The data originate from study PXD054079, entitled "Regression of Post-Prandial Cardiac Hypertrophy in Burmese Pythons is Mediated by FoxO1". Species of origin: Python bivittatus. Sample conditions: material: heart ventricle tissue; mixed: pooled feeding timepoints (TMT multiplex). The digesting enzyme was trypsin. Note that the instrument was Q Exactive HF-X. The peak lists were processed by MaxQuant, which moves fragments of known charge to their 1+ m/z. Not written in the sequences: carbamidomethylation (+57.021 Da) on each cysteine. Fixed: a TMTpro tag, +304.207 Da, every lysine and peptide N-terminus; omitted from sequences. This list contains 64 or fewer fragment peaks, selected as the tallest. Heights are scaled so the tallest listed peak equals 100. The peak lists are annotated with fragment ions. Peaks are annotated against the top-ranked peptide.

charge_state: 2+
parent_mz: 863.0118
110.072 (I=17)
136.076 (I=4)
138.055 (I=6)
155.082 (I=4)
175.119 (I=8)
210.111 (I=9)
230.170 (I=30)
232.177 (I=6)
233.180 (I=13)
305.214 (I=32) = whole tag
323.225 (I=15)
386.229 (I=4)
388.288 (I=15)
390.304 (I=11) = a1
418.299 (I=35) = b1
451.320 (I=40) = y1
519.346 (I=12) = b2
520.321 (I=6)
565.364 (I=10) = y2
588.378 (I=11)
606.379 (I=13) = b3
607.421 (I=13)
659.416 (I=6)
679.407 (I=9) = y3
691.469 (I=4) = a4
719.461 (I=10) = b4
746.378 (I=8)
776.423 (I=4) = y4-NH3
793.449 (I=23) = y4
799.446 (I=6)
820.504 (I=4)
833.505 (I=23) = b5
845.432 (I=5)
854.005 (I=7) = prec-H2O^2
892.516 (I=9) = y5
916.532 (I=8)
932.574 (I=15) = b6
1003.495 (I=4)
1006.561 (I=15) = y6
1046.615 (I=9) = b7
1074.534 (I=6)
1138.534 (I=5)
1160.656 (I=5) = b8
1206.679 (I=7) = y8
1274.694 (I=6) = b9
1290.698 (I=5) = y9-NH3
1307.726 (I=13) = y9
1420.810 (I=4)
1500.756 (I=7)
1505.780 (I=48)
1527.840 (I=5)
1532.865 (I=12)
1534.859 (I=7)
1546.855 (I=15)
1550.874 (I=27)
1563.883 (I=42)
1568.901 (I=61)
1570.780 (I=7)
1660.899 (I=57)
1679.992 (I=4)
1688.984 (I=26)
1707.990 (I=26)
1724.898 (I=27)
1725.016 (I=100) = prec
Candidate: LTSLNVNNNK - 0.99
Modifications: only the fixed ones; Formula: C62[13C]14H131N17[15N]4O23; Calculated monoisotopic mass: 1724.0078 Da; Mass error: +0.7 ppm; Intensity explained: 42%; Bonds covered: 9 of 9; Source protein: Mimecan (OGN, A0A9F2N9E9); Location: 188-197; Protein's organism: Python bivittatus; Residues whose order the peaks leave open: none